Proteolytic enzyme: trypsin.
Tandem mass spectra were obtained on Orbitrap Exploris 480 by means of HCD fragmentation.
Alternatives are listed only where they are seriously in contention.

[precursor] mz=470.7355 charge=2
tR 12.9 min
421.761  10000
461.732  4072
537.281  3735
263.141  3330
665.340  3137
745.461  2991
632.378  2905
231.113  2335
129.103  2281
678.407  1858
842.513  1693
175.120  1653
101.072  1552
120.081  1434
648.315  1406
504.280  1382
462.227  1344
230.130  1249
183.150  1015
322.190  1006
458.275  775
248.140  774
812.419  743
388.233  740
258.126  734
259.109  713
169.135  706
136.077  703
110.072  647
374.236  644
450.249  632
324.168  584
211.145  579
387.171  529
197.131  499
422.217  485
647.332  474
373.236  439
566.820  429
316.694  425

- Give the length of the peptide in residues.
  It contains 7 residues.

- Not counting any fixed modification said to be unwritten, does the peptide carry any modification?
  Negative.

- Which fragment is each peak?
  m/z 175.12: y1 +R
m/z 322.19: y2 +F
m/z 450.25: y3 +Q
m/z 537.28: y4 +S
m/z 665.34: y5 +Q
m/z 647.33: y5-18
m/z 648.32: y5-17
m/z 324.17: y5-18^2+
m/z 258.13: b2-18
m/z 259.11: b2-17
m/z 387.17: b3-17
m/z 101.07: a1
m/z 248.14: a2
m/z 461.73: prec-18^2+
m/z 462.23: prec-17^2+
m/z 120.08: imm F

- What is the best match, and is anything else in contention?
  #1 QFQSQFR (confidence 0.99)

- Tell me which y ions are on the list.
  y1, y2, y3, y4 and y5.

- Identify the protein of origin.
  DUF2877 domain-containing protein (DEACI_1598, A0A8S0Y2L1), residues 113 to 119.